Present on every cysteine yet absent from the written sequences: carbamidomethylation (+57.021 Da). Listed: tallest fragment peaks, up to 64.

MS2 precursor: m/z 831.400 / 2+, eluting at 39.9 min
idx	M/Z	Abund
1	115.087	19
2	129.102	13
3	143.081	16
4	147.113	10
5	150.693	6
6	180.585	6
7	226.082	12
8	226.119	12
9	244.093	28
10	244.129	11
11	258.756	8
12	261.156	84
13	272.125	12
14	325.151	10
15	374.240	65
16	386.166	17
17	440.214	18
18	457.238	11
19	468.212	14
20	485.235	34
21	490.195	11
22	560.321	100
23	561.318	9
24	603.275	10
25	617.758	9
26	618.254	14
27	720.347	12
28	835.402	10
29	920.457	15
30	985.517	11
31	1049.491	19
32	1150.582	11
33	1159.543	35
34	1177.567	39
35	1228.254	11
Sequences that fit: {"AAENVQEM(ox)NVWLNK": 0.99}
Mods: oxidation on M8 | Calculated monoisotopic mass: 1660.7879 Da | Intensity explained: 76% | Measured neutral mass: 1660.785 Da | Order not shown by the fragments: Q6-E7, M8-V10
Peak annotations: 115.087: a(2), 129.102: y(1)-H2O, 143.081: b(2), 147.113: y(1), 226.082: EN-H2O internal, 244.093: EN internal, 244.129: a(3), 261.156: y(2), 272.125: b(3), 374.240: y(3), 386.166: b(4), 457.238: a(5), 468.212: b(5)-NH3, 485.235: b(5), 490.195: EM(ox)NV internal, 560.321: y(4), 920.457: y(7), 1159.543: y(9)-H2O, 1177.567: y(9)

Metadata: The sample under study is from Homo sapiens. For these spectra the fragmentation method was HCD.